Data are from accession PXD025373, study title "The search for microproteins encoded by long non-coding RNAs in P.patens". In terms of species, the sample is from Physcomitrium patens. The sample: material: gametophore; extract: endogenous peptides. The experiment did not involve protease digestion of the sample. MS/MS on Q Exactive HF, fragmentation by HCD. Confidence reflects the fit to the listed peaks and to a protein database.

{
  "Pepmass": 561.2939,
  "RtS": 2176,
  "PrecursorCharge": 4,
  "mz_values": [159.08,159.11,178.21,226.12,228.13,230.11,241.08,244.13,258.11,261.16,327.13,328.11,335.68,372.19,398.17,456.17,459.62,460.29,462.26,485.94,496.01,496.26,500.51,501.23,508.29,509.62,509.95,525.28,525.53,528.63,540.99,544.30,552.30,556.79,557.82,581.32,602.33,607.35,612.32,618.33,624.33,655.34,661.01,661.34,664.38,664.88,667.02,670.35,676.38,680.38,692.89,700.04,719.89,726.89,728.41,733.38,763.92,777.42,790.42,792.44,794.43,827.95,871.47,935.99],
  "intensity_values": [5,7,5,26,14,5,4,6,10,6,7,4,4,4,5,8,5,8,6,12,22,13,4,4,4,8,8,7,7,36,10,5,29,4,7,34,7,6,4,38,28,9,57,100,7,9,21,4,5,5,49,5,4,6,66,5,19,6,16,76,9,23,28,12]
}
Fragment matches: 602.33: y5, 508.29: y8(2+) +REK, 557.82: y9(2+) +V, 607.35: y10(2+) +V, 664.38: y11(2+) +N, 692.89: y12(2+) +G, 462.26: y12(3+), 728.41: y13(2+) +A, 485.94: y13(3+), 763.92: y14(2+) +A, 509.62: y14(3+), 792.44: y15(2+) +G, 528.63: y15(3+), 827.95: y16(2+) +A, 552.30: y16(3+), 871.47: y17(2+) +S, 581.32: y17(3+), 935.99: y18(2+) +E, 624.33: y18(3+), 667.02: y19(3+) +Q, 500.51: y19(4+), 700.04: y20(3+) +V, 525.28: y20(4+), 244.13: b3 +GSV, 372.19: b4 +Q, 501.23: b5 +E, 719.89: y13-NH3(2+), 226.12: b3-H2O, 556.79: precursor-H2O(4+), 159.08: internal-SA, 228.13: internal-VQ, 230.11: internal-QE-CO, 258.11: internal-QE, 509.95: y14(3+)+i, 525.53: y20(4+)+i, 664.88: y11(2+)+i
ID: GSVQESAGAAGNVVREKAEQVR (99%)
Theoretical neutral mass: 2241.1462 Da
Precursor error: +0.1 ppm
Bond coverage: 14 of 21
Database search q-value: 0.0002
Protein match: Uncharacterized protein (LOC112285801, A9SSU4)
Location: 488-509
Species: Physcomitrium patens